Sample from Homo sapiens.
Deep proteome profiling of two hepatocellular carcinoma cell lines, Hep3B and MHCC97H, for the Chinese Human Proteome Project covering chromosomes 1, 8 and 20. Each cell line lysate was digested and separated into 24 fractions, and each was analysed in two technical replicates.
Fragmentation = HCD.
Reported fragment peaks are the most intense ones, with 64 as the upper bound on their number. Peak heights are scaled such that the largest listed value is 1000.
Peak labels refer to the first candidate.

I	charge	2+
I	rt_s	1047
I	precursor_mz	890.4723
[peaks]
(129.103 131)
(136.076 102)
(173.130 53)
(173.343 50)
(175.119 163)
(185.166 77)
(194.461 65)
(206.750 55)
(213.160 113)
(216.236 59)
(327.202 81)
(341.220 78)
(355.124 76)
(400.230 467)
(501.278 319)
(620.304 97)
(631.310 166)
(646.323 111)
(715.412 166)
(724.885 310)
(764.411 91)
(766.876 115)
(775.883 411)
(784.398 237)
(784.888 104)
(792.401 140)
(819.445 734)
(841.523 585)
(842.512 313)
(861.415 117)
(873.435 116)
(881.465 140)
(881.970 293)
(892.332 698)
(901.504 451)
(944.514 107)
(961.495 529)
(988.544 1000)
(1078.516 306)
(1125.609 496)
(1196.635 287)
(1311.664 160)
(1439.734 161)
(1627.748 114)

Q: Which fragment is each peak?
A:
175.119	y1 +R
400.230	y3 +PQ
501.278	y4 +T
715.412	y6 +TI
901.504	y8 +SV
988.544	y9 +S
1125.609	y10 +H
1196.635	y11 +A
1311.664	y12 +D
1439.734	y13 +Q
784.398	y14^2 +Q
213.160	b2 +VL
341.220	b3 +Q
792.401	b7
775.883	y14-17^2
861.415	b8-18
185.166	a2
764.411	a7
881.465	precursor-18^2
881.970	precursor-17^2

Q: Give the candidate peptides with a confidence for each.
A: {"VLQQDAHSSVTITPQR": "99%"}

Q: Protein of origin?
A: CD276 antigen (CD276, Q5ZPR3), residues 226 to 241.

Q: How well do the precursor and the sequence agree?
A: Compared with the calculated m/z (890.4710), the error amounts to +1.4 ppm.

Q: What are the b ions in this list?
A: b2, b3 and b7.